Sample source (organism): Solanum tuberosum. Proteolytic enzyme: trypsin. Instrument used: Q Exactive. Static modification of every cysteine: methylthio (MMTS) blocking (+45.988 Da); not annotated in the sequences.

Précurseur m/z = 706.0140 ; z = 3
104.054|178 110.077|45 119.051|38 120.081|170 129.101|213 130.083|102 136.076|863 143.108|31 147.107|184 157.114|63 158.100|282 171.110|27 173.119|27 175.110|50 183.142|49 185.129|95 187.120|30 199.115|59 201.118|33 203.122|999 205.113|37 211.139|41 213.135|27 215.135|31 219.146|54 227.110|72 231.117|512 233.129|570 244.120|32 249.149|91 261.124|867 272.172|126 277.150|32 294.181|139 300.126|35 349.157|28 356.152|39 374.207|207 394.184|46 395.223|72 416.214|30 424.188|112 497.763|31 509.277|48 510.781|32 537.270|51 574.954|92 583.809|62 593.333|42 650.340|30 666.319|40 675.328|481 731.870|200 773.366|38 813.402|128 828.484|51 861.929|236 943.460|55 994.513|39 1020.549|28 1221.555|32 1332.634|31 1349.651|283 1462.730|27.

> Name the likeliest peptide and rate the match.
MVYPYLPEEMRNPTTFK (confidence 99%)

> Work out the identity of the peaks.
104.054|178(imm M) 110.077|45(n/a) 119.051|38(n/a) 120.081|170(imm F) 129.101|213(y1-H2O) 130.083|102(n/a) 136.076|863(imm Y) 143.108|31(n/a) 147.107|184(n/a) 157.114|63(n/a) 158.100|282(n/a) 171.110|27(n/a) 173.119|27(n/a) 175.110|50(n/a) 183.142|49(n/a) 185.129|95(n/a) 187.120|30(n/a) 199.115|59(n/a) 201.118|33(n/a) 203.122|999(a2) 205.113|37(n/a) 211.139|41(n/a) 213.135|27(n/a) 215.135|31(n/a) 219.146|54(n/a) 227.110|72(n/a) 231.117|512(b2) 233.129|570(int(YP-CO)) 244.120|32(n/a) 249.149|91(n/a) 261.124|867(int(YP)) 272.172|126(n/a) 277.150|32(n/a) 294.181|139(y2) 300.126|35(n/a) 349.157|28(n/a) 356.152|39(n/a) 374.207|207(int(PYL)) 394.184|46(b3) 395.223|72(n/a) 416.214|30(n/a) 424.188|112(int(YPY)) 497.763|31(y8++) 509.277|48(n/a) 510.781|32(n/a) 537.270|51(int(YPYL)) 574.954|92(y14+++) 583.809|62(n/a) 593.333|42(y5) 650.340|30(n/a) 666.319|40(y11-H2O++) 675.328|481(y11++) 731.870|200(y12++) 773.366|38(n/a) 813.402|128(y13++) 828.484|51(n/a) 861.929|236(y14++) 943.460|55(y15++) 994.513|39(y8) 1020.549|28(n/a) 1221.555|32(n/a) 1332.634|31(y11-NH3) 1349.651|283(y11) 1462.730|27(y12).